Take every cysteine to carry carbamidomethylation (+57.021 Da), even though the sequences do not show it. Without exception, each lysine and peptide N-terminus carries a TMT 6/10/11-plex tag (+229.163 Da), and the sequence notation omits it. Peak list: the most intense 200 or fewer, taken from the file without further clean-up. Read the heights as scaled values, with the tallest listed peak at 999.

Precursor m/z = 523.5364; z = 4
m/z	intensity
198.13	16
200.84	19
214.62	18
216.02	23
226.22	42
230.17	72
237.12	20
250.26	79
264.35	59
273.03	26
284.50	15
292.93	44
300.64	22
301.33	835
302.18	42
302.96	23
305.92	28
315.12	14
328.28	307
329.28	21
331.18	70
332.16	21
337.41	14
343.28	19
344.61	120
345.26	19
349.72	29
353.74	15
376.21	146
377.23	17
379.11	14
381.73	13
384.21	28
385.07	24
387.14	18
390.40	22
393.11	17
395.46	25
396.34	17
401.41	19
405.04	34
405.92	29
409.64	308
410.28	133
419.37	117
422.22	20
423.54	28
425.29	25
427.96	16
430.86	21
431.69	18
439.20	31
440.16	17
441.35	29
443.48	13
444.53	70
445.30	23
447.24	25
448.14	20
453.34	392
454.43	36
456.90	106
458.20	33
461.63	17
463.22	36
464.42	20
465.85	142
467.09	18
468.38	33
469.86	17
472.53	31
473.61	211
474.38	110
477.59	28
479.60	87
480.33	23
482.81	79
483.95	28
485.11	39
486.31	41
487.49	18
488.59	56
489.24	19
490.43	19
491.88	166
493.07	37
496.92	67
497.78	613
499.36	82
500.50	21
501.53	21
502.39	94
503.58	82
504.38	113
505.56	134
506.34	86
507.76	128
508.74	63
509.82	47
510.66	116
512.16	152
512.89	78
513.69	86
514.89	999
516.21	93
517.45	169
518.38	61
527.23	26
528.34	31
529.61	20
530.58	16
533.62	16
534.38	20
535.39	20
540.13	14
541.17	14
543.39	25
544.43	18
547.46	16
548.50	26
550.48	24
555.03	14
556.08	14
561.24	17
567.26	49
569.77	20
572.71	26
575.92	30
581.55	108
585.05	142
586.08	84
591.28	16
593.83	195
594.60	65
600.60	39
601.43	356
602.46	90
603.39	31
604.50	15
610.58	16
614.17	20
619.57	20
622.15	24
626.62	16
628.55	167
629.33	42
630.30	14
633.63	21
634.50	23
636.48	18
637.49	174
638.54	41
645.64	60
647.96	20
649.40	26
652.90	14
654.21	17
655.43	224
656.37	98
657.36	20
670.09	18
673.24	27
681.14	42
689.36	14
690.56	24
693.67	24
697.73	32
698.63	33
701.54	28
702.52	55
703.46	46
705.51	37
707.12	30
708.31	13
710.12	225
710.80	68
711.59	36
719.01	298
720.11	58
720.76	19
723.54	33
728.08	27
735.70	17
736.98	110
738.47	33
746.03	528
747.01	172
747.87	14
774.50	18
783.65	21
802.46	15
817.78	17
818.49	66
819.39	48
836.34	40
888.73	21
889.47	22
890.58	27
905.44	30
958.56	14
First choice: TPVQYSQQQNSPQK, probability 0.99
PTMs: only the fixed ones; Bond coverage: 9 of 13; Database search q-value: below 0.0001; Protein match: Proliferation marker protein Ki-67 (MKI67, P46013); Location: 347-360; Precursor neutral mass: 2090.116 Da; Residues whose order the peaks leave open: P2-Q4, Q9-S11
Ion assignments: y3++ = 301.33 | b4++ = 328.28 | b1 = 331.18 | y1 = 376.21 | y1 iso1 = 377.23 | b2-H2O = 410.28 | b6++ = 453.34 | y6++ = 465.85 | a3 = 499.36 | y2 = 504.38 | b7++ = 517.45 | b8++ = 581.55 | y8++ = 593.83 | y3 = 601.43 | y3 iso1 = 602.46 | y9++ or b4-H2O = 637.49 | b4 = 655.43 | b4 iso1 = 656.37 | y10++ = 719.01 | b11-H2O++ = 736.98 | b11++ = 746.03 | b5 = 818.49 | b6 = 905.44

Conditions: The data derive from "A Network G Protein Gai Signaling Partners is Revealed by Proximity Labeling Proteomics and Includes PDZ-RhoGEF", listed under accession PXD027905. The biological material was derived from Homo sapiens. The protease here was trypsin. Mass spectrometer Orbitrap Fusion, fragmentation CID. Fragment masses are of low resolution, good to about 0.5 m/z.